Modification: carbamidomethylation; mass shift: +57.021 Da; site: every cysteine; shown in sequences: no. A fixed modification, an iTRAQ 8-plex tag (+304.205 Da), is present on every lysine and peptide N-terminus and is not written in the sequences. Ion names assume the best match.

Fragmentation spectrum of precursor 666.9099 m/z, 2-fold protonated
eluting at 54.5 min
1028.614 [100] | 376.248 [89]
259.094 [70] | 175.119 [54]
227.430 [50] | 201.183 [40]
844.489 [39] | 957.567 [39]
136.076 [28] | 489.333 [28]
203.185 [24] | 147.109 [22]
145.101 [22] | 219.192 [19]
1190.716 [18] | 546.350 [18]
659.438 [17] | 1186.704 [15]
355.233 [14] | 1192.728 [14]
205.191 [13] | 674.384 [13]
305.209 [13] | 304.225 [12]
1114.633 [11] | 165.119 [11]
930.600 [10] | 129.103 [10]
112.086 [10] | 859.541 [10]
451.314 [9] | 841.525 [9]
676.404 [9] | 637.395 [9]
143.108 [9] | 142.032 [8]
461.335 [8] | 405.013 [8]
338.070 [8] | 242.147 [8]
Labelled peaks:
* 376.25 = b1
* 175.12 = y1
* 844.49 = y8
* 957.57 = y9
* 489.33 = b2
* 546.35 = b3
* 659.44 = b4
* 674.38 = y6
* 930.60 = b7
* 112.09 = immonium R-NH3
* 859.54 = b6
* 461.34 = a2
Top hit: ALGLLSAVER, probability 55% or ALGLAISLDR, probability 45%
More than one peptide fits the precursor and some of the fragments.

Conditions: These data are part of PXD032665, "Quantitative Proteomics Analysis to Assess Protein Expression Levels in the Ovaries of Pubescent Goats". The sample was sourced from Capra hircus. The digestion used trypsin. Instrument for these spectra: Q Exactive HF.